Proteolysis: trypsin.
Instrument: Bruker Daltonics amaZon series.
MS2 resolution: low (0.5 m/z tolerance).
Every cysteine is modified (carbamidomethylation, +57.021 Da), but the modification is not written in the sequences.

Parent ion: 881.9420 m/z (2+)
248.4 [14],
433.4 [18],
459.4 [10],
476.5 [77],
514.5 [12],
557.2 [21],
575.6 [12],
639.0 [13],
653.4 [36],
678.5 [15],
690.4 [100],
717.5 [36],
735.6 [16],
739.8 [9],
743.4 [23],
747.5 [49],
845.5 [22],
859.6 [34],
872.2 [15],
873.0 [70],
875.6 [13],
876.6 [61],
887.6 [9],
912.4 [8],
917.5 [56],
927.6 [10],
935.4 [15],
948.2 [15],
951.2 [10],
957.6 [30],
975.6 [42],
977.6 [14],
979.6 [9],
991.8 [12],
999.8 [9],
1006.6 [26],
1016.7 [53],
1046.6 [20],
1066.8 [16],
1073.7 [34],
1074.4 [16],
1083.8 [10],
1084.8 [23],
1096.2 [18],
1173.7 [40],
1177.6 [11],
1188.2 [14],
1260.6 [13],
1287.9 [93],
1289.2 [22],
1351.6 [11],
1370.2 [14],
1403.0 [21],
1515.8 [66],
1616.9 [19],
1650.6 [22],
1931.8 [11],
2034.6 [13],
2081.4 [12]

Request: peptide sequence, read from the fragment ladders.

The precursor is at m/z 881.9420, its charge is 2+, and its neutral mass is 1761.869 Da.

y series, read from the C-terminus, starting from water plus a proton (19.018):
y2 248.4: +229.4 = a gap that fits D + N, or K/Q + T (order open)
y4 476.5: +228.1 = a gap that fits D + L/I, or E + V, or M + P, or N + N (order open)
y5 575.6: +99.1 = V
y6 690.4: +114.8 = D
y7 747.5: +57.1 = G
y9 975.6: +228.1 = a gap that fits D + L/I, or E + V, or M + P, or N + N (order open)
y10 1046.6: +71.0 = A
Gap between the last y ion and the whole peptide (MH+): 716.3 = a gap of unknown composition

b ladder from the N-terminus, baseline proton = 1.007:
b? 717.5: +716.5 = a gap of unknown composition
b? 917.5: +200.0 = a gap that fits A + E, or L/I + S, or T + V (order open)
b? 1016.7: +99.2 = V
b? 1073.7: +57.0 = G
b? 1287.9: +214.2 = a gap that fits D + V, or L/I + T (order open)
b? 1403.0: +115.1 = D
b? 1515.8: +112.8 = L/I
b? 1616.9: +101.1 = T
From the final b ion to the whole peptide (MH+ minus water): 128.0 = K/Q

Given the precursor mass, the b ion at 917.5 and the y ion at 975.6 break bonds that are 129.2 apart: E

The steps fix <gap 716.5>AEVGDVDLT(K/Q), where a mass stands for residues that they leave open. Read L as L or I.

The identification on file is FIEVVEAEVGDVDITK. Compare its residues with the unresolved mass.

- FIEVVE: calculated 716.374, observed 716.5
Calculated mass 1761.904 Da; observed 1761.869 Da.

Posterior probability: 99%
Peak identities: 248.4 y2, 459.4 y4-NH3, 476.5 y4, 575.6 y5, 678.5 y13-H2O²⁺, 690.4 y6, 717.5 b6, 747.5 y7, 873.0 p-H2O²⁺, 917.5 b8, 957.6 y9-H2O, 975.6 y9, 1016.7 b9, 1046.6 y10, 1073.7 b10, 1287.9 b12, 1403.0 b13, 1515.8 b14, 1616.9 b15